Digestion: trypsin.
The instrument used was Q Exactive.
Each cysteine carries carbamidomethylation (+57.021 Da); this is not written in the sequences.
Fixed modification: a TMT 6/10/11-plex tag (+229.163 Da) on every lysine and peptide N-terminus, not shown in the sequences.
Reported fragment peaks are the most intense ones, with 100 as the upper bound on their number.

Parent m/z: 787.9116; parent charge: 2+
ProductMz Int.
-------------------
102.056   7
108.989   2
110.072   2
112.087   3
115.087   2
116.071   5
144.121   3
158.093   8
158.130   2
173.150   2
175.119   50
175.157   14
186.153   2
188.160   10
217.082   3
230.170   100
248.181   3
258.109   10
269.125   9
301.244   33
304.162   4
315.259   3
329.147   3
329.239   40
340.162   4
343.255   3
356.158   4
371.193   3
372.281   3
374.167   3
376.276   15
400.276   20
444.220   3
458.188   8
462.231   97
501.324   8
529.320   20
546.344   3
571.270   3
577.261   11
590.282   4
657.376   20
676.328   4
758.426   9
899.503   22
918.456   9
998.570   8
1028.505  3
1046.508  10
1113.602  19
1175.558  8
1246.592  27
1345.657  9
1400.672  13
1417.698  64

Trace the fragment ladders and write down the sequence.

The precursor m/z of 787.9116 at charge 2+ translates to a neutral mass of 1573.809 Da.

y ions, from the C-terminus, starting at water plus a proton (19.018):
y1 175.119: +156.101 = R
y2 304.162: +129.043 = E
y4 462.231: +158.069 = maybe A + S, or G + T; order not shown
y5 577.261: +115.030 = D
y6 676.328: +99.067 = V
y8 918.456: +242.128 = maybe E + L/I; order not shown
y9 1046.508: +128.052 = Q
y10 1175.558: +129.050 = E
y11 1246.592: +71.034 = A
Step from the last y ion to MH+: 328.22 = V with the terminal +229.16

b fragments, read from the N-terminus, starting with one proton (1.007):
b1 329.239: +328.232 = V with the terminal +229.16
b2 400.276: +71.037 = A
b3 529.320: +129.044 = E
b4 657.376: +128.056 = Q
b6 899.503: +242.127 = maybe E + L/I; order not shown
b7 998.570: +99.067 = V
b8 1113.602: +115.032 = D

Putting the steps together: VAEQ[242.127]VD[158.069]ER. This is not a full sequence.

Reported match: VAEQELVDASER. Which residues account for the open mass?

242.127 Da is EL, whose residues add up to 242.127.
158.069 Da is AS, whose residues add up to 158.069.
Calculated mass 1573.815 Da; observed 1573.809 Da.

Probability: 0.99
Peak annotations:
m/z 102.056: imm(E)
m/z 112.087: imm(R-NH3)
m/z 158.093: y(1)-NH3+
m/z 175.119: y(1)+
m/z 217.082: internal SE
m/z 230.170: intact tag
m/z 258.109: internal EQ
m/z 301.244: a(1)+
m/z 304.162: y(2)+
m/z 329.147: internal AEQ
m/z 329.239: b(1)+
m/z 371.193: internal QEL
m/z 372.281: a(2)+
m/z 374.167: y(3)-NH3+
m/z 400.276: b(2)+
m/z 444.220: y(4)-H2O+
m/z 458.188: internal AEQE
m/z 462.231: y(4)+
m/z 501.324: a(3)+
m/z 529.320: b(3)+
m/z 577.261: y(5)+
m/z 657.376: b(4)+
m/z 676.328: y(6)+
m/z 899.503: b(6)+
m/z 918.456: y(8)+
m/z 998.570: b(7)+
m/z 1028.505: y(9)-H2O+
m/z 1046.508: y(9)+
m/z 1113.602: b(8)+
m/z 1175.558: y(10)+
m/z 1246.592: y(11)+